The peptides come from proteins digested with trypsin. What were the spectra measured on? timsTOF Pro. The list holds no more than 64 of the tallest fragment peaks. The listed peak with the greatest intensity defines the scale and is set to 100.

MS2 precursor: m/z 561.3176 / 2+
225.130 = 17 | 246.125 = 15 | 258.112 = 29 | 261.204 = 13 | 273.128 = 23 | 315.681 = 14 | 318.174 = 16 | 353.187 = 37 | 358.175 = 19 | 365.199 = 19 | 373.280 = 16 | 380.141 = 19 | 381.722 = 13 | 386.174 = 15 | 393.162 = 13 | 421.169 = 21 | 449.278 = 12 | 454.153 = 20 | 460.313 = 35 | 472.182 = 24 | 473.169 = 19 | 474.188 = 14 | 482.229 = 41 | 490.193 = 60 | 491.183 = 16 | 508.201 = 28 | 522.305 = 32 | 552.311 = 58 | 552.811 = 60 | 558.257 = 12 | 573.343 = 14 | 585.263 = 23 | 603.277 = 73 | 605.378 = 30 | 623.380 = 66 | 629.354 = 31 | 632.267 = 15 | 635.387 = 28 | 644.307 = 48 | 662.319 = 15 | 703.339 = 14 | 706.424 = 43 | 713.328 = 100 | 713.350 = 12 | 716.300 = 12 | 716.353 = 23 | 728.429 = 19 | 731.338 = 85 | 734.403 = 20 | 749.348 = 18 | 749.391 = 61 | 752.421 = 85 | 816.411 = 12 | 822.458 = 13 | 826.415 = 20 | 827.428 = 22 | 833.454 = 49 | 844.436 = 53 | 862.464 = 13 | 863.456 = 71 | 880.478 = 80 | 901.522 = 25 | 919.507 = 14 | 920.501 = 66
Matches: {"QLQEYSIIK": "secure"}
Monoisotopic mass: 1120.6128 Da
Backbone bonds with an ion: 5 of 8
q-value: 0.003
Observed mass: 1120.621 Da
Peak identities:
| m/z | ion |
|---|---|
| 373.28 | y3 |
| 460.31 | y4 |
| 623.38 | y5 |
| 752.42 | y6 |
| 880.48 | y7 |
| 662.32 | b5 |
| 749.35 | b6 |
| 734.40 | y6-H2O |
| 862.46 | y7-H2O |
| 863.46 | y7-NH3 |
| 353.19 | b3-NH3 |
| 482.23 | b4-NH3 |
| 644.31 | b5-H2O |
| 731.34 | b6-H2O |
| 552.31 | prec-H2O^2 |
| 421.17 | internal QEY |
| 508.20 | internal QEYS |
| 552.81 | prec-H2O^2 13C |